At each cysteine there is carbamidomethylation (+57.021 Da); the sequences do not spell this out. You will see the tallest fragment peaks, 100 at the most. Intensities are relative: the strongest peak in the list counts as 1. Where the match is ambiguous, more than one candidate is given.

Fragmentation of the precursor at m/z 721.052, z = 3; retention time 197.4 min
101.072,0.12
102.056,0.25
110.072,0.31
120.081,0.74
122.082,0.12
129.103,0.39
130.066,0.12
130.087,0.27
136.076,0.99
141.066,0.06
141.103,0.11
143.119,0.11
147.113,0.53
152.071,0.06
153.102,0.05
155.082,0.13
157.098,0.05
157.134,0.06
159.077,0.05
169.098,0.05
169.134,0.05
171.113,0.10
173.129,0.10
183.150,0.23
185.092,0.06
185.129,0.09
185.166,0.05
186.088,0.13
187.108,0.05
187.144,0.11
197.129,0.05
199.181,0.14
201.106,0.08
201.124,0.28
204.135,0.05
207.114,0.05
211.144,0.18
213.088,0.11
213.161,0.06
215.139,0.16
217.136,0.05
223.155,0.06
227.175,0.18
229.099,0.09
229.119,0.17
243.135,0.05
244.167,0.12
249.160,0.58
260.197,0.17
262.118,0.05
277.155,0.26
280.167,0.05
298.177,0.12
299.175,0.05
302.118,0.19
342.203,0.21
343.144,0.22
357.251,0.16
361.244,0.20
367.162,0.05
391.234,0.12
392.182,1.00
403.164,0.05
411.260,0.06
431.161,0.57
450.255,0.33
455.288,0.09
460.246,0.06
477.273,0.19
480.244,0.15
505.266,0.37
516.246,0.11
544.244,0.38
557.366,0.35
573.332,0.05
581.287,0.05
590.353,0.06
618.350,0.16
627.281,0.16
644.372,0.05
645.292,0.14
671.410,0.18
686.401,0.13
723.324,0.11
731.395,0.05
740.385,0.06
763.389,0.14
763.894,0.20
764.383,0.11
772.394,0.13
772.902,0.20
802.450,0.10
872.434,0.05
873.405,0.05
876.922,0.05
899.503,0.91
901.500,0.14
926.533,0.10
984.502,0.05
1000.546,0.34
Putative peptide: LYDILPGM(+15.99)ELTPMNPVTLK 99%
Modifications: oxidation on M8
Calculated monoisotopic mass: 2160.1211 Da
Share of listed intensity explained: 71%
Backbone bonds with an ion: 12 of 18
Protein: APOBEC1 complementation factor (A1CF, Q9NQ94)
Location: 422-440
Observed mass: 2160.134 Da
Order taken from the database: L1-Y2, P6-L10, P15-V16
Ion assignments: 102.056: imm(E); 129.103: y1-H2O; 130.087: y1-NH3; 136.076: imm(Y); 147.113: y1; 155.082: internal PG; 169.134: internal PV-CO; 173.129: internal VT-CO; 183.150: internal LP-CO; 187.144: internal LT-CO; 197.129: internal PV; 199.181: internal IL-CO; 201.106: internal PM-CO; 201.124: internal VT; 211.144: internal LP; 215.139: internal LT; 227.175: internal IL; 229.099: internal PM; 229.119: internal DI; 243.135: internal EL; 249.160: a2; 260.197: y2; 277.155: b2; 280.167: internal PVT-H2O; 298.177: internal PVT; 302.118: internal PGM(+15.99); 342.203: internal DIL; 343.144: internal PMN; 361.244: y3; 392.182: b3; 411.260: internal PVTL; 431.161: internal PGM(+15.99)E; 450.255: y8²⁺; 477.273: a4; 505.266: b4; 544.244: internal PGM(+15.99)EL; 557.366: y5; 590.353: a5; 618.350: b5; 645.292: internal PGM(+15.99)ELT; 671.410: y6; 763.389: y14-H2O²⁺; 763.894: y14-H2O²⁺ isotope; 772.394: y14²⁺; 772.902: y14²⁺ isotope; 802.450: y7; 899.503: y8; 984.502: b9-CH4SO; 1000.546: y9

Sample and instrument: The sample under study is from Homo sapiens. Conditions of this sample: method: Q Exactive, LC-MS/MS. The digest was prepared with trypsin. MS/MS fragmentation: HCD.